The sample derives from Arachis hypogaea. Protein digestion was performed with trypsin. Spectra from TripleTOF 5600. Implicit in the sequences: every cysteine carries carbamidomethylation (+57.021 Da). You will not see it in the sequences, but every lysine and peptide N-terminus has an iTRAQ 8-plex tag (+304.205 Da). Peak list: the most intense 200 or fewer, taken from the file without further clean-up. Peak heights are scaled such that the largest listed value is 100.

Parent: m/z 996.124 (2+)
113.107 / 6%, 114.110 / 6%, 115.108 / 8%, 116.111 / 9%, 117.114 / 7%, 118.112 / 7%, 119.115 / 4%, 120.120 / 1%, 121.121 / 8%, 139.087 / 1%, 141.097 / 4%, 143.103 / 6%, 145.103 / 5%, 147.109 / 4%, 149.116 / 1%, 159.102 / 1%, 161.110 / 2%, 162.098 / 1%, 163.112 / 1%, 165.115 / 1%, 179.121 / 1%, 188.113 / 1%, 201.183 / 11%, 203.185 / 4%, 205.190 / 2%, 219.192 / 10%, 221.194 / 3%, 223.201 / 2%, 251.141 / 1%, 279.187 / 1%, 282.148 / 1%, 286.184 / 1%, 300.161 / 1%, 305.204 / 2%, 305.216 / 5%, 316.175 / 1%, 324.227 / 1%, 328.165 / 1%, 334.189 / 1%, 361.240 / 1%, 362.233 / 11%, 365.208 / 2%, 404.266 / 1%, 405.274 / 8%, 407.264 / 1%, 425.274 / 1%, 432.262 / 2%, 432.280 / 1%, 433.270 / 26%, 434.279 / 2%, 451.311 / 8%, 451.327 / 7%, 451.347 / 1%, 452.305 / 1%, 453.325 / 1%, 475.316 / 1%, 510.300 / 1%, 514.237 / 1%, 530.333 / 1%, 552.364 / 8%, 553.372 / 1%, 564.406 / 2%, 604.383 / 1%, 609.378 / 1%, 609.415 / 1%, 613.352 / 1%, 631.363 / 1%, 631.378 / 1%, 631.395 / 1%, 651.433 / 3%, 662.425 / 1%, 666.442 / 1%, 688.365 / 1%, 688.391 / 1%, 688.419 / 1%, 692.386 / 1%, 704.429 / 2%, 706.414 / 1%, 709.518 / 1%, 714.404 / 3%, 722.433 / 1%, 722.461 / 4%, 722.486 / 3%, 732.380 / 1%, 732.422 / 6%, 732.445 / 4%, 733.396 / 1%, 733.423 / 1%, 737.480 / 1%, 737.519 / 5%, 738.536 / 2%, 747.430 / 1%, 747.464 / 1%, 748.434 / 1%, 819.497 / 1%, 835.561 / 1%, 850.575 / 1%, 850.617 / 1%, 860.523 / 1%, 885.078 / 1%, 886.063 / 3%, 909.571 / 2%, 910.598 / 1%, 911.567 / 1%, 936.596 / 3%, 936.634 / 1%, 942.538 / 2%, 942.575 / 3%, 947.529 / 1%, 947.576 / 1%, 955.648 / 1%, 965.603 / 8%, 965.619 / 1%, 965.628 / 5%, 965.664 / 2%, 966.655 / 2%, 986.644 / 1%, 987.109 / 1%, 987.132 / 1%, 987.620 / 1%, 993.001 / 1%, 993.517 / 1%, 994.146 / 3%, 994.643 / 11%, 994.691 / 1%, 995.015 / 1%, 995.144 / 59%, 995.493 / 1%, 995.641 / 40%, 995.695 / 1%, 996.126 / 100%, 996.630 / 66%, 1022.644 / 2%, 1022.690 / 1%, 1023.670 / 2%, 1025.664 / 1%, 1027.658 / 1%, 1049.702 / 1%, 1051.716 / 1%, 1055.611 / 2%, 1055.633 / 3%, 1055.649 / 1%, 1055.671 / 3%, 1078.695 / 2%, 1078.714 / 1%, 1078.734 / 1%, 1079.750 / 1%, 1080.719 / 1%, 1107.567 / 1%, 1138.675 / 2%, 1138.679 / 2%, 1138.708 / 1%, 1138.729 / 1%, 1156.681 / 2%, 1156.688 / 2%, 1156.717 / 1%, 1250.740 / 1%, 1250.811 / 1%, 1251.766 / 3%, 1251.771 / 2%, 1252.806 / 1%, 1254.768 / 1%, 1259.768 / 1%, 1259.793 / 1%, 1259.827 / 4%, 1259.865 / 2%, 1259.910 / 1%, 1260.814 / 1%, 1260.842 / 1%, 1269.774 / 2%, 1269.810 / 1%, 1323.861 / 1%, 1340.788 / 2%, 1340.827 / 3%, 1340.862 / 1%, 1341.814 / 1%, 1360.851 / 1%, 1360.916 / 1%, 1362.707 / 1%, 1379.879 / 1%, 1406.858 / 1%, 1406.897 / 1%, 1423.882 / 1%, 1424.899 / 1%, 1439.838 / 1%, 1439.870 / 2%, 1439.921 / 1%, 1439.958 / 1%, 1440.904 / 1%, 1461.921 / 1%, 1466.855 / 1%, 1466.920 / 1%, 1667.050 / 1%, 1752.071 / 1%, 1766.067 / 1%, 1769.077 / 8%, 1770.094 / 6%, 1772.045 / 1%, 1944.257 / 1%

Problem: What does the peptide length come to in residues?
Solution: A total of 14 residues.

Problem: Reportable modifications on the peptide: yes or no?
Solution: No, none to report.

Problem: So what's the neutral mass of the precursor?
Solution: Result 1990.233 Da; calc: (m/z − 1.00728) × 2.

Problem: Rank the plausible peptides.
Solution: GAPTTPLITIAVTK
Confidence in the match: 99%
Other possibilities: nothing close

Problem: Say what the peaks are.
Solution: 113.107 is reporter ion; 114.110 is reporter ion; 115.108 is reporter ion; 116.111 is reporter ion; 117.114 is reporter ion; 118.112 is reporter ion; 119.115 is reporter ion; 120.120 is reporter ion; 121.121 is reporter ion; 324.227 is int(PLI); 362.233 is b1; 405.274 is a2; 425.274 is int(TPLI); 433.270 is b2; 451.311 is y1; 530.333 is b3; 552.364 is y2; 553.372 is y2 M+1; 613.352 is b4-H2O; 631.378 is b4; 651.433 is y3; 704.429 is a5; 714.404 is b5-H2O; 722.461 is y4; 732.422 is b5; 733.423 is b5 M+1; 835.561 is y5; 936.596 is y6; 942.575 is b7; 987.109 is prec-H2O++; 996.126 is prec++; 996.630 is prec++ M+1; 1049.702 is y7; 1055.633 is b8; 1138.679 is b9-H2O; 1156.688 is b9; 1251.766 is b10-H2O; 1259.827 is y9; 1269.774 is b10; 1340.827 is b11; 1360.851 is y10; 1439.870 is b12; 1461.921 is y11